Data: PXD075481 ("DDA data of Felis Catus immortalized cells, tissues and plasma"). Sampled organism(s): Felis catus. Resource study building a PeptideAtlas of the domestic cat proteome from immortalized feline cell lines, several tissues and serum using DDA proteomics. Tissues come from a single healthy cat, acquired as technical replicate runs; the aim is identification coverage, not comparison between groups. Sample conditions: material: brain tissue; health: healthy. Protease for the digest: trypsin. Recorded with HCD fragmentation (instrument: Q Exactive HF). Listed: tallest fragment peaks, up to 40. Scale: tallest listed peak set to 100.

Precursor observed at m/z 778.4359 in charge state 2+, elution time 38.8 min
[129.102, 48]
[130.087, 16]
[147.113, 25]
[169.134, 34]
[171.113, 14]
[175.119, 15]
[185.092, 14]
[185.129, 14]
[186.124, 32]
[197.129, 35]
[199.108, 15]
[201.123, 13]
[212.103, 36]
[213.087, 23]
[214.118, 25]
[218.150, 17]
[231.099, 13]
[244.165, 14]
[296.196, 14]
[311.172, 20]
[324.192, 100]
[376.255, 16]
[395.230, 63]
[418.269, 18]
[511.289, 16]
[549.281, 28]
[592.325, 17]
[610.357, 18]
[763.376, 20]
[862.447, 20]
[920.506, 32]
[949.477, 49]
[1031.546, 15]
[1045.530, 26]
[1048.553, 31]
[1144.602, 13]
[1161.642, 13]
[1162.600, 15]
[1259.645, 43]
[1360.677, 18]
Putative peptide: [Gln->pyro-Glu]-QVLALQSQLTDTKK, very strong
Modified residues: cyclisation to pyroglutamate on the N-terminus; Elemental formula: C68H118N18O23; Theoretical neutral mass: 1554.8617 Da; Mass error: -2.9 ppm; Bond coverage: 7 of 13; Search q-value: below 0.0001; Source protein: Myosin heavy chain 10 (MYH10, A0ABI7Z1Y0); Position in protein: 1386-1399; Measured neutral mass: 1554.857 Da
Explained peaks:
m/z 129.102: y1-18
m/z 130.087: y1-17
m/z 147.113: y1
m/z 296.196: a3
m/z 324.192: b3
m/z 376.255: y3
m/z 395.230: b4
m/z 592.325: y5
m/z 920.506: y8
m/z 1031.546: y9-17
m/z 1048.553: y9
m/z 1161.642: y10
m/z 1162.600: b11-18
Probable co-eluting peptide: VPTPNVSVVDLTC[Carbamidomethyl]R (2+), giving y1 175.119, b2 197.129, y4 549.281, y6 763.376, y7 862.447, y8 949.477, y11 1259.645